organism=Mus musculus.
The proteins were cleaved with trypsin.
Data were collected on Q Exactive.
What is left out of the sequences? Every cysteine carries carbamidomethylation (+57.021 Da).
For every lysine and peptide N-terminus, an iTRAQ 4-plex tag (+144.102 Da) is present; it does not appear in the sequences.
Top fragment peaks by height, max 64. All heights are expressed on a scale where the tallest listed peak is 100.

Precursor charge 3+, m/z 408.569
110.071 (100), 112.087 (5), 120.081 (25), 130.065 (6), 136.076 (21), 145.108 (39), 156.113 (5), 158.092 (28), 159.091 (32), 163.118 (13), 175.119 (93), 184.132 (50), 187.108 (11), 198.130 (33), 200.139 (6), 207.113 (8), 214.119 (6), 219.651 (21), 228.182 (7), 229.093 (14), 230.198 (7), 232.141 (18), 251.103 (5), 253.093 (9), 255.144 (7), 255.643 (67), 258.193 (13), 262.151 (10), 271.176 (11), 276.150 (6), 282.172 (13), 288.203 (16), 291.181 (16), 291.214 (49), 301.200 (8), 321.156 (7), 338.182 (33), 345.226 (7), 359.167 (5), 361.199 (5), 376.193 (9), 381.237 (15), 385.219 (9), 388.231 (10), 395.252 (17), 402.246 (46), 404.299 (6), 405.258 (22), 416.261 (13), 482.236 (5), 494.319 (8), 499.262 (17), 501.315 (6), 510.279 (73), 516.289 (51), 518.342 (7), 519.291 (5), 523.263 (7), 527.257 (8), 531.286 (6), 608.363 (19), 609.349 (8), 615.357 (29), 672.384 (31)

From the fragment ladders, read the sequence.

In neutral form, the 3+ precursor at m/z 408.569 has a mass of 1222.685 Da.

y series, read from the C-terminus, starting from water plus a proton (19.018):
y1 175.119: +156.101 = R
y2 288.203: +113.084 = L/I
y3 402.246: +114.043 = N
y4 516.289: +114.043 = N
y5 615.357: +99.068 = V
Gap between the last y ion and the whole peptide (MH+): 608.34 = an open gap

Stepping through the b ions from the N-terminus, beginning from a proton (1.007):
b1 258.193: +257.186 = L/I with the terminal +144.10
b2 395.252: +137.059 = H
b3 510.279: +115.027 = D
b4 609.349: +99.070 = V

The peptide LHDVVNNLR is the match, with a theoretical mass of 1222.690 Da. Caveat: nothing in these steps tells L from I.

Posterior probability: 0.99
Interpreted peaks: 110.071 immonium H | 112.087 immonium R-NH3 | 145.108 cleaved tag | 158.092 y1-NH3 | 175.119 y1 | 198.130 b2(2+) | 214.119 VN internal | 229.093 NN internal | 230.198 a1 | 253.093 HD internal | 255.643 b3(2+) | 258.193 b1 | 271.176 y2-NH3 | 288.203 y2 | 385.219 y3-NH3 | 395.252 b2 | 402.246 y3 | 499.262 y4-NH3 | 510.279 b3 | 516.289 y4 | 609.349 b4 | 615.357 y5